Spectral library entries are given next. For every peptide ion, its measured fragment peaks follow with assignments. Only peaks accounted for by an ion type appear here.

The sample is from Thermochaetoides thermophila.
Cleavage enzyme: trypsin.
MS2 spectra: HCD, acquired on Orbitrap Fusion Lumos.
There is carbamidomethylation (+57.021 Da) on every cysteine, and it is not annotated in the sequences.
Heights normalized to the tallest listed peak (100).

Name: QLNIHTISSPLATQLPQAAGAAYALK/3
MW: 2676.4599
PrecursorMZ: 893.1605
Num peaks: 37
200.103 5 int. QA
214.155 5 a_2
226.119 13 int. PQ
230.113 7 int. TQ
260.196 4 y_2
282.181 5 int. PLA
297.155 7 int. PQA
368.193 6 int. PQAA
496.251 5 int. PQAAGA
530.792 21 y_11(2+)
537.290 5 b_10-H2O(2+)
546.300 6 b_10(2+)
565.336 6 y_5
602.839 8 b_11(2+)
606.335 4 b_5
624.369 4 int. PLATQL
629.349 4 b_12-H2O(2+)
636.371 5 y_6
679.877 7 b_13-H2O(2+)
693.394 11 y_7
707.386 5 b_6
743.903 5 b_14-H2O(2+)
764.427 8 y_8
802.456 6 b_7-H2O
820.464 6 b_7
835.463 13 y_9
963.525 9 y_10
976.521 11 b_9-H2O
977.507 8 b_9-NH3
994.536 8 b_9
1060.578 100 y_11
1173.659 12 y_12
1204.669 7 b_11
1258.674 7 b_12-NH3
1275.709 7 b_12
1358.735 6 b_13-H2O
1617.886 5 b_15
Confidence: almost certain

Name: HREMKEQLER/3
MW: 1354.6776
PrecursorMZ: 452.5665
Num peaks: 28
212.108 17 b_3(2+)
264.150 12 y_4-H2O(2+)
277.140 13 b_2-NH3
294.167 13 b_2
304.161 31 y_2
341.676 94 b_5(2+)
395.213 9 a_3
397.192 45 b_6-H2O(2+)
406.197 50 b_6(2+)
417.245 77 y_3
423.210 29 b_3
446.562 26 p-H2O(3+)
446.893 78 p-NH3(3+)
447.225 87 p-NH3(3+)+i
461.712 13 b_7-NH3(2+)
526.255 25 a_4
527.293 13 y_4-H2O
528.276 25 y_4-NH3
531.766 12 y_8(2+)
537.226 13 b_4-NH3
545.303 83 y_4
554.249 32 b_4
591.289 14 b_9(2+)
601.302 16 y_9-NH3(2+)
609.814 18 y_9(2+)
656.335 26 y_5-H2O
674.346 100 y_5
682.347 20 b_5
Confidence: almost certain

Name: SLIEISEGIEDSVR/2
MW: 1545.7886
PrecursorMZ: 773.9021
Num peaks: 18
201.123 33 b_2
215.139 6 int. IE-CO
243.134 18 int. IE
314.207 19 b_3
330.165 5 int. EIS
356.218 4 int. LIE
361.219 13 y_3
425.239 9 b_4-H2O
443.249 18 b_4
476.245 6 y_4
605.289 9 y_5
718.372 7 y_6
904.433 18 y_8
991.469 100 y_9
1104.550 48 y_10
1215.588 6 y_11-H2O
1233.595 50 y_11
1346.677 11 y_12
Confidence: almost certain